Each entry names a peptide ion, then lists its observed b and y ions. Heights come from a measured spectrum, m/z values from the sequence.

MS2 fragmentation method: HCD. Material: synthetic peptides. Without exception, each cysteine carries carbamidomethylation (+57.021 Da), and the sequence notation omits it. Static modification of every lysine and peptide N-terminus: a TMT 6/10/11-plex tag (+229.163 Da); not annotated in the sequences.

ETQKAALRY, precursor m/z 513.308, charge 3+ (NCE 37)
182.081 / 9 (y1);
338.182 / 3 (y2);
359.213 / 16 (b1);
451.266 / 4 (y3);
460.260 / 7 (b2);
473.292 / 40 (b4^2);
475.803 / 4 (y6^2);
508.811 / 74 (b5^2);
522.303 / 10 (y4);
539.832 / 6 (y7^2);
544.329 / 100 (b6^2);
588.319 / 7 (b3);
590.356 / 32 (y8^2);
593.341 / 12 (y5);
600.871 / 47 (b7^2)

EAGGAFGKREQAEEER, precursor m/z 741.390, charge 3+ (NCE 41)
175.119 / 100 (y1);
304.162 / 89 (y2);
359.213 / 42 (b1);
430.250 / 12 (b2);
433.204 / 21 (y3);
487.271 / 7 (b3);
523.747 / 1 (y8^2);
544.293 / 11 (b4);
562.247 / 4 (y4);
588.843 / 6 (b8^2);
615.330 / 16 (b5);
633.284 / 10 (y5);
666.893 / 2 (b9^2);
702.376 / 3 (y9^2);
730.886 / 3 (y10^2);
731.414 / 7 (b10^2);
761.342 / 13 (y6);
762.398 / 8 (b6);
795.444 / 3 (b11^2);
804.421 / 3 (y11^2);
819.420 / 5 (b7);
830.962 / 2 (b12^2);
839.939 / 2 (y12^2);
868.450 / 6 (y13^2);
890.385 / 14 (y7);
895.484 / 9 (b13^2);
896.961 / 6 (y14^2);
932.479 / 23 (y15^2);
960.005 / 10 (b14^2);
1024.526 / 36 (b15^2)

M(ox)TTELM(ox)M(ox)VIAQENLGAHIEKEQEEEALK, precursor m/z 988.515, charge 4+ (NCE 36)
376.276 / 54 (y1);
377.206 / 8 (b1);
478.253 / 5 (b2);
489.360 / 22 (y2);
560.397 / 27 (y3);
579.301 / 11 (b3);
647.695 / 16 (y12^3);
671.374 / 8 (y13^3);
689.440 / 19 (y4);
690.381 / 8 (y14^3);
708.344 / 54 (b4);
728.076 / 5 (y15^3);
766.090 / 8 (y16^3);
781.445 / 19 (y9^2);
809.104 / 3 (y17^3);
818.482 / 22 (y5);
821.428 / 76 (b5);
845.967 / 35 (y10^2);
851.790 / 3 (y18^3);
875.469 / 16 (y19^3);
902.509 / 38 (y11^2);
913.164 / 8 (y20^3);
946.187 / 3 (y21^3);
947.525 / 16 (y6);
968.463 / 51 (b6);
971.038 / 59 (y12^2);
1006.557 / 22 (y13^2);
1035.068 / 100 (y14^2);
1075.583 / 14 (y7);
1091.610 / 32 (y15^2);
1115.498 / 19 (b7);
1148.631 / 49 (y16^2);
1204.626 / 30 (y8);
1213.152 / 43 (y17^2);
1214.567 / 19 (b8);
1277.182 / 27 (y18^2);
1312.700 / 62 (y19^2);
1327.651 / 8 (b9);
1369.242 / 27 (y20^2);
1418.776 / 3 (y21^2);
1561.884 / 5 (y9);
1690.926 / 8 (y10);
1804.010 / 3 (y11)

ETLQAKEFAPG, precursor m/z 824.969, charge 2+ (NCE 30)
173.092 / 13 (y2);
244.129 / 3 (y3);
359.213 / 13 (b1);
460.260 / 8 (b2);
565.353 / 9 (b6^2);
573.345 / 6 (b3);
629.874 / 29 (b7^2);
701.403 / 7 (b4);
703.408 / 54 (b8^2);
738.927 / 100 (b9^2);
772.440 / 5 (b5);
787.453 / 2 (b10^2);
877.498 / 3 (y6);
948.535 / 3 (y7);
1076.594 / 2 (y8);
1189.678 / 1 (y9);
1290.725 / 2 (y10);
1476.846 / 1 (b9)

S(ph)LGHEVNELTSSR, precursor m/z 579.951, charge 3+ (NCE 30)
175.119 / 8 (y1);
262.151 / 2 (y2);
349.183 / 8 (y3);
352.670 / 61 (b4^2);
397.169 / 4 (b1);
417.191 / 100 (b5^2);
450.231 / 28 (y4);
453.238 / 9 (y8^2);
466.726 / 30 (b6^2);
510.253 / 2 (b2);
523.747 / 21 (b7^2);
563.315 / 31 (y5);
567.274 / 11 (b3);
586.289 / 6 (y10^2);
588.268 / 27 (b8^2);
614.799 / 1 (y11^2);
644.810 / 4 (b9^2);
671.341 / 2 (y12^2);
692.357 / 16 (y6);
704.333 / 6 (b4);
806.400 / 46 (y7);
833.376 / 3 (b5);
905.469 / 22 (y8);
932.444 / 1 (b6);
1034.511 / 9 (y9)

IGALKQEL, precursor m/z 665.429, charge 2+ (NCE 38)
132.102 / 10 (y1);
343.254 / 10 (b1);
400.276 / 2 (b2);
471.331 / 10 (b5^2);
535.360 / 5 (b6^2);
584.397 / 5 (b4);
599.882 / 100 (b7^2);
746.461 / 5 (y4);
987.604 / 12 (y7)

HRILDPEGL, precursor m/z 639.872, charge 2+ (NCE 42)
132.102 / 5 (y1);
189.123 / 3 (y2);
367.229 / 4 (b1);
375.253 / 9 (b4^2);
415.219 / 4 (y4);
432.766 / 100 (b5^2);
481.293 / 5 (b6^2);
523.330 / 3 (b2);
545.814 / 3 (b7^2);
636.414 / 3 (b3);
749.498 / 2 (b4);
864.525 / 12 (b5);
912.515 / 1 (y8)

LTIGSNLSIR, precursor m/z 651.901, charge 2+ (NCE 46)
175.119 / 100 (y1);
288.203 / 13 (y2);
343.254 / 59 (b1);
345.201 / 4 (y6^2);
375.235 / 12 (y3);
444.302 / 66 (b2);
488.319 / 11 (y4);
557.386 / 26 (b3);
602.362 / 5 (y5);
614.407 / 38 (b4);
689.394 / 4 (y6);
701.440 / 34 (b5);
746.416 / 17 (y7);
815.482 / 58 (b6);
859.500 / 12 (y8);
928.567 / 6 (b7);
960.547 / 18 (y9);
1015.599 / 4 (b8)

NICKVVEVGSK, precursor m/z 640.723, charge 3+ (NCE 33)
344.213 / 22 (b1);
376.276 / 12 (y1);
424.258 / 1 (y6^2);
457.297 / 13 (b2);
463.308 / 10 (y2);
473.792 / 7 (y7^2);
487.797 / 29 (b4^2);
520.329 / 54 (y3);
537.331 / 66 (b5^2);
586.865 / 73 (b6^2);
617.328 / 6 (b3);
619.398 / 43 (y4);
651.386 / 100 (b7^2);
700.920 / 36 (b8^2);
729.431 / 14 (b9^2);
732.436 / 17 (y9^2);
748.440 / 35 (y5);
772.947 / 6 (b10^2);
788.978 / 14 (y10^2);
847.509 / 19 (y6);
946.577 / 5 (y7);
1172.723 / 1 (b6);
1301.765 / 1 (b7)

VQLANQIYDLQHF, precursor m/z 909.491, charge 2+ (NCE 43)
166.086 / 2 (y1);
303.145 / 73 (y2);
329.239 / 53 (b1);
431.204 / 1 (y3);
457.297 / 100 (b2);
544.288 / 2 (y4);
570.381 / 75 (b3);
641.418 / 70 (b4);
659.315 / 1 (y5);
755.461 / 47 (b5);
883.520 / 66 (b6);
996.604 / 15 (b7);
1159.667 / 4 (b8);
1274.694 / 19 (b9);
1387.778 / 2 (b10)

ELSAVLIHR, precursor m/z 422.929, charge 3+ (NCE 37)
156.593 / 4 (y2^2);
175.119 / 42 (y1);
213.135 / 3 (y3^2);
269.677 / 2 (y4^2);
312.178 / 36 (y2);
359.213 / 37 (b1);
425.262 / 55 (y3);
472.297 / 37 (b2);
538.346 / 74 (y4);
559.329 / 99 (b3);
630.366 / 100 (b4);
637.414 / 15 (y5);
708.452 / 5 (y6);
729.434 / 27 (b5);
795.484 / 1 (y7);
842.518 / 4 (b6)

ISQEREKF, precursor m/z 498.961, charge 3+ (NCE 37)
166.086 / 38 (y1);
343.254 / 69 (b1);
404.748 / 50 (y4^2);
422.248 / 31 (b5^2);
430.286 / 75 (b2);
469.269 / 19 (y5^2);
486.769 / 12 (b6^2);
523.344 / 94 (y2);
533.298 / 6 (y6^2);
558.345 / 81 (b3);
576.814 / 75 (y7^2);
652.387 / 100 (y3);
687.387 / 81 (b4);
972.531 / 19 (b6)

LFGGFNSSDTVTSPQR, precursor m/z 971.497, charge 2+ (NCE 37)
175.119 / 36 (y1);
303.178 / 2 (y2);
343.254 / 100 (b1);
400.230 / 25 (y3);
452.230 / 3 (y8^2);
487.262 / 19 (y4);
490.323 / 38 (b2);
547.344 / 17 (b3);
588.310 / 12 (y5);
604.366 / 23 (b4);
687.378 / 10 (y6);
751.434 / 19 (b5);
788.426 / 83 (y7);
865.477 / 19 (b6);
903.453 / 5 (y8);
952.509 / 9 (b7);
990.485 / 8 (y9);
1039.541 / 6 (b8);
1077.517 / 11 (y10);
1154.568 / 31 (b9);
1191.560 / 9 (y11);
1255.616 / 12 (b10);
1338.628 / 6 (y12);
1354.684 / 7 (b11);
1395.650 / 7 (y13);
1452.671 / 20 (y14);
1455.732 / 4 (b12);
1542.764 / 2 (b13);
1599.740 / 24 (y15);
1767.875 / 5 (b15)